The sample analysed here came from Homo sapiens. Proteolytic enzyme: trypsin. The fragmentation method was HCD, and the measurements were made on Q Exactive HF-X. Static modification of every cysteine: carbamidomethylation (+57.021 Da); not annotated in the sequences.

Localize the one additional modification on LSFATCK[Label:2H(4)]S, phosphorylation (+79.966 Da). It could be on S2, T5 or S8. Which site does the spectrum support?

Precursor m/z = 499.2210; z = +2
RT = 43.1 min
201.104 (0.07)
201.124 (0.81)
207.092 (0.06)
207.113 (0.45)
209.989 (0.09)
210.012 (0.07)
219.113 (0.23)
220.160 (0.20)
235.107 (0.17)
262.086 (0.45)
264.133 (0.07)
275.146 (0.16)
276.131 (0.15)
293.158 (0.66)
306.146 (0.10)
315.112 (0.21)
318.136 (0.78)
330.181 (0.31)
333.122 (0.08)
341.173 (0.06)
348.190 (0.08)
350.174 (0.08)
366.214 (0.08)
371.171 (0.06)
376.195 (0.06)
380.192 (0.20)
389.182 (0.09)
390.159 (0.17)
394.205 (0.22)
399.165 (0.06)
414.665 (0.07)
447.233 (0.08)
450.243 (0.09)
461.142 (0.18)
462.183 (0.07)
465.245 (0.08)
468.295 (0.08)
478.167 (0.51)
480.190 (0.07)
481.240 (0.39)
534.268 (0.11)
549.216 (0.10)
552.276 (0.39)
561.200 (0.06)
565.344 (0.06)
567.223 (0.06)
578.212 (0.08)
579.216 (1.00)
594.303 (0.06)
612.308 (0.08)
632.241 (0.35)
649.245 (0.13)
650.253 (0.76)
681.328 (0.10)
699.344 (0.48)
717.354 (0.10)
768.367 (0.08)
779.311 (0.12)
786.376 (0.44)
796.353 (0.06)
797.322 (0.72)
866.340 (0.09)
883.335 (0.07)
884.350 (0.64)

Site: S8. Peptide: LSFATCK[Label:2H(4)]S[Phospho]. The fragment evidence, y2+ at 318.136 and y3+ at 478.167, agrees with S8 but not with T5. The evidence from b2+ at 201.124, y2+ at 318.136 and y4+ at 579.216 fits S8 and not S2.

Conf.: 99%
Fragment assignments: 318.136 = y2+ +K[Label:2H(4)]S[Phospho] | 478.167 = y3+ +C | 579.216 = y4+ +T | 650.253 = y5+ +A | 797.322 = y6+ +F | 399.165 = y6++ | 884.350 = y7+ +S | 201.124 = b2+ +LS | 348.190 = b3+ +F | 220.160 = y2-H3PO4+ | 380.192 = y3-H3PO4+ | 461.142 = y3-NH3+ | 481.240 = y4-H3PO4+ | 561.200 = y4-H2O+ | 552.276 = y5-H3PO4+ | 632.241 = y5-H2O+ | 699.344 = y6-H3PO4+ | 779.311 = y6-H2O+ | 350.174 = y6-H3PO4++ | 390.159 = y6-H2O++ | 786.376 = y7-H3PO4+ | 866.340 = y7-H2O+ | 330.181 = b3-H2O+ | 207.113 = internal SF-CO | 219.113 = internal FA | 235.107 = internal SF | 262.086 = internal TC | 293.158 = internal CK[Label:2H(4)] | 306.146 = internal SFA | 315.112 = internal ATC-H2O | 333.122 = internal ATC | 376.195 = internal TCK[Label:2H(4)]-H2O | 394.205 = internal TCK[Label:2H(4)] | 465.245 = internal ATCK[Label:2H(4)] | 480.190 = internal FATC